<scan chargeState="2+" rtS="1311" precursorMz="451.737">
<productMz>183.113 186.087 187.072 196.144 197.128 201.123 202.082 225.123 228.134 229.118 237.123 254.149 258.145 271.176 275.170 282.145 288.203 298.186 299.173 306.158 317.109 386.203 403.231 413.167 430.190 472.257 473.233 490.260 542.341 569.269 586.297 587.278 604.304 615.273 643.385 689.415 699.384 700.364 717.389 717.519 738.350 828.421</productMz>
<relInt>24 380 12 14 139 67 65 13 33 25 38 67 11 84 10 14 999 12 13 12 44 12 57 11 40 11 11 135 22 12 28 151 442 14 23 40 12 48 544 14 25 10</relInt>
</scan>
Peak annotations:
* 186.087 = b2
* 201.123 = internal-DL-28
* 202.082 = internal-NS
* 228.134 = internal-LN
* 229.118 = internal-DL
* 237.123 = y4-17^2+
* 271.176 = a3
* 282.145 = b3-17
* 288.203 = y2
* 299.173 = b3
* 317.109 = internal-NSD
* 386.203 = y3-17
* 403.231 = y3
* 430.190 = internal-LNSD
* 473.233 = y4-17
* 490.260 = y4
* 586.297 = y5-18
* 587.278 = y5-17
* 604.304 = y5
* 615.273 = b6
* 699.384 = y6-18
* 700.364 = y6-17
* 717.389 = y6
* 828.421 = y7-17
Matches:
#1 GQLNSDLR: confident
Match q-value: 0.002
Specificity: one end was not made by the enzyme
Order taken from the database: G1-Q2, L7-R8

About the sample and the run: Organism of origin: Leishmania mexicana MHOM/GT/2001/U1103. Recorded for this sample: strain: MHOM/GT/2001/U1103 Cas9 T7; material: flagellar skeletons (axonemes) of promastigotes; genotype: parental (Cas9 T7); extract: detergent- and salt-insoluble flagellar skeleton fraction. Proteins were cut into peptides with trypsin. Mass spectrometer: Q Exactive. Fragmentation method: HCD.